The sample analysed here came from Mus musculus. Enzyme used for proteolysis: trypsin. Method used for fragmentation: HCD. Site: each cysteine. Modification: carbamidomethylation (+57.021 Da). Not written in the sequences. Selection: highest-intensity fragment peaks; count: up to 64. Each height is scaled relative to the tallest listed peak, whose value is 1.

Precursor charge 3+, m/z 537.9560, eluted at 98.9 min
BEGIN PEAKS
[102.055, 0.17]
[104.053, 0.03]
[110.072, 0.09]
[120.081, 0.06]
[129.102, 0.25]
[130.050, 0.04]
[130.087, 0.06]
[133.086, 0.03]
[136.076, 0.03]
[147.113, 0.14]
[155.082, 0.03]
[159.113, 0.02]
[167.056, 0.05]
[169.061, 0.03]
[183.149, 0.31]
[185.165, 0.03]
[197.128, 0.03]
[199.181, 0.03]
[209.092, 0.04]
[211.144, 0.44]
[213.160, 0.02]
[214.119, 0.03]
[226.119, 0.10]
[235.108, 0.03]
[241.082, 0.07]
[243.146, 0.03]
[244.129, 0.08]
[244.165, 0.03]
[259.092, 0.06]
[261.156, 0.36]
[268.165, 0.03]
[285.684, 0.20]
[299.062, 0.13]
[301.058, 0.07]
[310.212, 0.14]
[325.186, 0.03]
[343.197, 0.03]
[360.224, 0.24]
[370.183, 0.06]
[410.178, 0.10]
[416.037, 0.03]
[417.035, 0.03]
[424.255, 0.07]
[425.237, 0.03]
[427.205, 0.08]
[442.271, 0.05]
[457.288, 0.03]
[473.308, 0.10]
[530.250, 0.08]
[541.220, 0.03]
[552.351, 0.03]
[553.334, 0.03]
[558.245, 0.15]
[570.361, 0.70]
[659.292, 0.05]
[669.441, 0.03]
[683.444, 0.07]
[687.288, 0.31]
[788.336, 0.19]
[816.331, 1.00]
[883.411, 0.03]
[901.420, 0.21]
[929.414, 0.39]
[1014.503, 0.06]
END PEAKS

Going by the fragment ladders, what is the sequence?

Neutral mass 1610.846 Da (precursor m/z 537.9560, 3+).

Stepping through the y ions from the C-terminus, beginning from water plus a proton (19.018):
y1 147.113: +128.095 = K
y2 261.156: +114.043 = N
y3 360.224: +99.068 = V
y4 473.308: +113.084 = L/I
y5 570.361: +97.053 = P
y6 683.444: +113.083 = L/I
Delta mass, final y ion to intact peptide (MH+): 928.41 = a gap, not read here

The b series is read from the N-terminus and starts from a proton (1.007):
b? 370.183: +369.176 = a gap, not read here
b? 427.205: +57.022 = G
b? 558.245: +131.040 = M
b? 687.288: +129.043 = E
b? 816.331: +129.043 = E
b? 929.414: +113.083 = L/I

These steps get as far as [369.176 Da]GMEELLPLVNK, leaving the gaps open. Read L as L or I.

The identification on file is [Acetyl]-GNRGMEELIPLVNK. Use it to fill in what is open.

[Acetyl]-GNR weighs 369.176, for the gap of 369.176.
The peptide's calculated mass is 1610.845 Da.

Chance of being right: 99%
Assigned peaks: immonium E = 102.055, immonium M = 104.053, y1-H2O = 129.102, y1-NH3 = 130.087, y1 = 147.113, IP-CO internal = 183.149, LV-CO internal = 185.165, IP internal = 211.144, LV internal = 213.160, VN internal = 214.119, EE-H2O internal = 241.082, y2-H2O = 243.146, y2-NH3 = 244.129, EE internal = 259.092, y2 = 261.156, y5 2+ = 285.684, PLV internal = 310.212, y3-NH3 = 343.197, y3 = 360.224, b3 = 370.183, b4-NH3 = 410.178, PLVN internal = 424.255, b4 = 427.205, y4 = 473.308, a5 = 530.250, b5-NH3 = 541.220, y5-NH3 = 553.334, b5 = 558.245, y5 = 570.361, a6 = 659.292, y6 = 683.444, b6 = 687.288, a7 = 788.336, b7 = 816.331, a8 = 901.420, b8 = 929.414